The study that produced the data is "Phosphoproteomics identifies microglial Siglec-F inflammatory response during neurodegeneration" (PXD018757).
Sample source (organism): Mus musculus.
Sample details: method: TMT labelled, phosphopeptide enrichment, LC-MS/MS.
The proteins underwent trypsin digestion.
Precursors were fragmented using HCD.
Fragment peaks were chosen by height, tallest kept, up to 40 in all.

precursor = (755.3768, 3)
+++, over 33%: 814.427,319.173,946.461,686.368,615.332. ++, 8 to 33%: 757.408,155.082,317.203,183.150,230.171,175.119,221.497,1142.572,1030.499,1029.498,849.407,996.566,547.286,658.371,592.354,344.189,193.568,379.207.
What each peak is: 175.119 is y1 | 319.173 is y3 | 547.286 is y5 | 849.407 is y8 | 946.461 is y9 | 317.203 is b1 | 615.332 is b5 | 686.368 is b6 | 757.408 is b7 | 814.427 is b8 | 1029.498 is y10-98 | 658.371 is a6 | 155.082 is internal GP | 230.171 is intact tag | 1030.499 is y10-98+i
Top candidate: [+229.1629]-SPSGGAAGPLLT[+79.9663]PSQSLDGSR
Reliability: very high, 99%
PTMs: a TMT 6/10/11-plex tag on the N-terminus and phosphorylation on T12
Calculated mass: 2263.1048 Da
Error: +1.6 ppm
Matched intensity: 84%
Bonds covered: 10 of 20
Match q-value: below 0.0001
Protein match: BTB/POZ domain-containing protein KCTD12 (Kctd12, Q6WVG3)
Protein positions: 187-207
Stretches of unproven order: P2-G5, P9-T12, S14-S16, L17-D18, G19-S20